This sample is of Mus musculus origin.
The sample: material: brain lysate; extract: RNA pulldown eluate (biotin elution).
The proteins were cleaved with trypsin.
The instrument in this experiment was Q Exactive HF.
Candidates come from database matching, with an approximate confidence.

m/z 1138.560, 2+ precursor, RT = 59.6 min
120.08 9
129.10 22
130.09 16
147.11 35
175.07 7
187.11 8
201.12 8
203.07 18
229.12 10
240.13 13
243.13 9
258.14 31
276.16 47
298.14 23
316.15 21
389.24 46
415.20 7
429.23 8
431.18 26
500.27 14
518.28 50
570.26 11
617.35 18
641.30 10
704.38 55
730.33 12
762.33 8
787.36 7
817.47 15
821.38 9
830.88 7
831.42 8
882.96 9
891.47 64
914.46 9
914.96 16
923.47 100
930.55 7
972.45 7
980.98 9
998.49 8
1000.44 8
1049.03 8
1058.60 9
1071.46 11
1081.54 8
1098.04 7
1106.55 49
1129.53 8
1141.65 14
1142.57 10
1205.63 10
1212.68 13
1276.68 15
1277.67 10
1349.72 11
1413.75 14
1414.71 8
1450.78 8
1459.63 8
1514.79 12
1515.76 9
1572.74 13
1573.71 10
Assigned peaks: y16++ 923.47, y16-CH4SO++ 891.47, y6 704.38, y4 518.28, precursor-CH4SO++ 1106.55, y2 276.16, y3 389.24, y1 147.11, y2-H2O 258.14, b4 431.18, b3-H2O 298.14, y1-H2O 129.10, b3 316.15, y5 617.35, b2 203.07, y16-NH3++ 914.96, y1-NH3 130.09, y7 817.47, y11 1276.68, y10-CH4SO 1141.65, y4-H2O 500.27, y12 1413.75, y11-CH4SO 1212.68, b14 1572.74, b13++ 730.33, y13 1514.79, b10 1071.46, internal PSFTH 570.26, internal LD 229.12, internal PSFTHA 641.30, y10 1205.63, y9 1058.60, imm F 120.08, internal EI 243.13, y17++ 980.98, y16-H2O++ 914.46, b15-H2O++ 821.38, b13 1459.63, y14++ 831.42, b9 1000.44, b7 762.33, internal LSVE 429.23, internal SV 187.11, precursor-H2O++ 1129.53, internal SL 201.12, a2 175.07, y8 930.55, a9 972.45
Candidates, best first:
1. DSLDPSFTHAM(+15.99)QLLSVEIEK (confident)
Mods: oxidation on M11; Chemical formula: C99H158N24O35S; Calculated mass: 2275.1042 Da; Share of listed intensity explained: 87%; Backbone bonds with an ion: 17 of 19; Protein: KH domain-containing, RNA-binding, signal transduction-associated protein 1 (Khdrbs1, Q60749); Order not shown by the fragments: D1-S2, P5-S6